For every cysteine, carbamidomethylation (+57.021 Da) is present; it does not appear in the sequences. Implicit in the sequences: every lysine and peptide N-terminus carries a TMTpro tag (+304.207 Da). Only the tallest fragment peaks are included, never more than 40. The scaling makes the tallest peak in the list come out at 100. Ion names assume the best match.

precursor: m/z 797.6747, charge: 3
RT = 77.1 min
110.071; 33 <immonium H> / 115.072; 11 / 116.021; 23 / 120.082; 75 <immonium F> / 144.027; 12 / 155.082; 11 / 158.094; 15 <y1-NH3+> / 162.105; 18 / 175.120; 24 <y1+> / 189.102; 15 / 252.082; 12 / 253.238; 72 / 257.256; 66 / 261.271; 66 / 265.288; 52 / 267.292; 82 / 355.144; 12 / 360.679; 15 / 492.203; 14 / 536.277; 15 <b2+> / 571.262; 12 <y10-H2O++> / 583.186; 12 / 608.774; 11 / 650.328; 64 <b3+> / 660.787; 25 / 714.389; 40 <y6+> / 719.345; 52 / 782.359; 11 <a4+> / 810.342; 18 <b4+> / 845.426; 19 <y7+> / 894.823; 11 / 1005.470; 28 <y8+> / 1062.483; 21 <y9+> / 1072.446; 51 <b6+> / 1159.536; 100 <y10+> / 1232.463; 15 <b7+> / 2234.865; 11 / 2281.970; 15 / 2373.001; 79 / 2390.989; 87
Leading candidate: CANCFDCPGCMHTLSTR
Match probability: 99%
Mods: only the fixed ones; Error: +0.2 ppm; Bonds covered: 10 of 16; Measured neutral mass: 2390.002 Da

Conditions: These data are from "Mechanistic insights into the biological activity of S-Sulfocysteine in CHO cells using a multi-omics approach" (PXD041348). In terms of species, the sample is from Cricetulus griseus. Cleavage enzyme: trypsin. The instrument used was timsTOF Pro.